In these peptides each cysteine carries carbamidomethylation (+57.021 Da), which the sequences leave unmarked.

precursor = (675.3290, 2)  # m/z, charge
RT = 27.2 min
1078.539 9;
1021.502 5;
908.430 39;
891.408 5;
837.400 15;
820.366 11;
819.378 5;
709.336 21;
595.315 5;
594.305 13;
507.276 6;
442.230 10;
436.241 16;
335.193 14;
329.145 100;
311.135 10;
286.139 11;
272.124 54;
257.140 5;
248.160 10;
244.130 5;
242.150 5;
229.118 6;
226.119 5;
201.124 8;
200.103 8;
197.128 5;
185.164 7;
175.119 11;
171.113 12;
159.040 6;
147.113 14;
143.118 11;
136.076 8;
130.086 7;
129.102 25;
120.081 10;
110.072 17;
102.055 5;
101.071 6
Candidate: (+43.01)-DLGLAQDSATSTK (prob. 99%)
PTMs: carbamylation on the N-terminus; Error: -2.7 ppm; Matched intensity: 80%; Bonds covered: 12 of 12; From protein: 3-hydroxyisobutyrate dehydrogenase, mitochondrial (HIBADH, P31937); Position in protein: 285-297; Taxon: Homo sapiens; Precursor neutral mass: 1348.643 Da
Identified fragments: 101.071 [Q immonium], 129.102 [y1-H2O], 130.086 [y1-NH3], 143.118 [int LG-CO], 147.113 [y1], 159.040 [b1], 171.113 [int LG], 200.103 [int AQ], 242.150 [int GLA], 244.130 [a2], 248.160 [y2], 272.124 [b2], 311.135 [b3-H2O], 329.145 [b3], 335.193 [y3], 436.241 [y4], 442.230 [b4], 507.276 [y5], 594.305 [y6], 709.336 [y7], 819.378 [y8-H2O], 820.366 [y8-NH3], 837.400 [y8], 891.408 [y9-NH3], 908.430 [y9], 1078.539 [y11]

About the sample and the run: The sample originates from Homo sapiens. Recorded for this sample: material: lung tissue; clinical group: adjacent non-tumor lung; method: label-free LC-MS/MS, Q Exactive, basic reversed-phase fractionation; fraction: bRPLC fraction 12. The digesting enzyme was trypsin. The fragmentation method was HCD.